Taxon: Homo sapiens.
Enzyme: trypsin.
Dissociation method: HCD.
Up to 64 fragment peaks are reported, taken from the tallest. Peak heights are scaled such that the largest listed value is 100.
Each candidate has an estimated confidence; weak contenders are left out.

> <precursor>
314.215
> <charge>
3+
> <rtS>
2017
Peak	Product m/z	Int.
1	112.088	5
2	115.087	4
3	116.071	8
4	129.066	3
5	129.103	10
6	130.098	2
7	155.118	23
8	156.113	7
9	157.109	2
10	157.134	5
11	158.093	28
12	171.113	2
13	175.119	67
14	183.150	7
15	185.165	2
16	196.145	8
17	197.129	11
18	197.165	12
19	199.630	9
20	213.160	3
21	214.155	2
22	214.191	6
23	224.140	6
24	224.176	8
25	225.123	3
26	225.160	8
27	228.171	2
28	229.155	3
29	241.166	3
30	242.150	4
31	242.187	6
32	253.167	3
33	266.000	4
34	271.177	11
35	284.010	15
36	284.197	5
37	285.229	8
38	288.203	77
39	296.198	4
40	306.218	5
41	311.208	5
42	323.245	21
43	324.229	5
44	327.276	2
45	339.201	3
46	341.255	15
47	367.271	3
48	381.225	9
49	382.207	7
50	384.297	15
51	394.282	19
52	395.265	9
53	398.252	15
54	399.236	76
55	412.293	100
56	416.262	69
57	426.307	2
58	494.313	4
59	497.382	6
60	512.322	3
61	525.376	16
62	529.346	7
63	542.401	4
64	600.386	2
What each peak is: 175.12 -> y1 +R; 288.20 -> y2 +L; 416.26 -> y3 +Q; 529.35 -> y4 +L; 600.39 -> y5 +A; 242.19 -> b2 +KL; 341.26 -> b3 +V; 412.29 -> b4 +A; 525.38 -> b5 +L; 157.11 -> y1-18; 158.09 -> y1-17; 271.18 -> y2-17; 398.25 -> y3-18; 399.24 -> y3-17; 512.32 -> y4-17; 224.18 -> b2-18; 225.16 -> b2-17; 323.25 -> b3-18; 324.23 -> b3-17; 394.28 -> b4-18; 395.27 -> b4-17; 214.19 -> a2; 384.30 -> a4; 497.38 -> a5; 171.11 -> int. VA; 185.17 -> int. LV-28; 213.16 -> int. LV; 214.16 -> int. LQ-28; 242.15 -> int. LQ; 284.20 -> int. LVA; 112.09 -> immonium R-17
Potential peptides:
1. KLVALQLR (almost certain, 99%)
Modifications: none
Elemental formula: C43H81N13O10
Calculated monoisotopic mass: 939.6229 Da
Intensity explained: 75%
Organism: Homo sapiens
Residues whose order the peaks leave open: K1-L2